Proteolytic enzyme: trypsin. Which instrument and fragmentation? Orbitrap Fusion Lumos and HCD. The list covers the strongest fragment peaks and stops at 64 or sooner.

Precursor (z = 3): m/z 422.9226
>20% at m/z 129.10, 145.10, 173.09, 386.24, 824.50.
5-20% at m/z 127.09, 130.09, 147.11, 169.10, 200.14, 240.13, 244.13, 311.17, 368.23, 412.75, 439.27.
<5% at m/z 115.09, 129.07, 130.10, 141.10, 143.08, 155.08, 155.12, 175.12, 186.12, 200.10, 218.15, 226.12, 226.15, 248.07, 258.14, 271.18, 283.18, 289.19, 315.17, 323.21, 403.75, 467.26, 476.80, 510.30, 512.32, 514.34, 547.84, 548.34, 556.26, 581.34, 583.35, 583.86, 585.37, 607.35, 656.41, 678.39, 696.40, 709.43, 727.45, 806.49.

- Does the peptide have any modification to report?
  Negative.

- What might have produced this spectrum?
  TAAAKPAAAKPAAK, 0.99

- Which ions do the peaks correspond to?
  115.09 (internal AA-CO), 129.10 (y_1-H2O), 130.09 (y_1-NH3), 141.10 (internal PA-CO), 143.08 (internal AA), 145.10 (y_3^2+), 147.11 (y_1), 155.08 (b_2-H2O), 169.10 (internal PA), 173.09 (b_2), 200.14 (y_2-H2O), 218.15 (y_2), 226.12 (b_3-H2O), 226.15 (internal KP), 240.13 (internal PAA), 244.13 (b_3), 271.18 (y_3-H2O), 289.19 (y_3), 311.17 (internal PAAA), 315.17 (b_4), 368.23 (y_4-H2O), 386.24 (y_4), 412.75 (y_9^2+), 439.27 (internal PAAAK), 476.80 (y_10^2+), 512.32 (y_11^2+), 514.34 (y_5), 547.84 (y_12^2+), 548.34 (y_12^2+ iso1), 583.35 (y_13^2+), 583.86 (y_13^2+ iso1), 585.37 (y_6), 656.41 (y_7), 727.45 (y_8), 824.50 (y_9)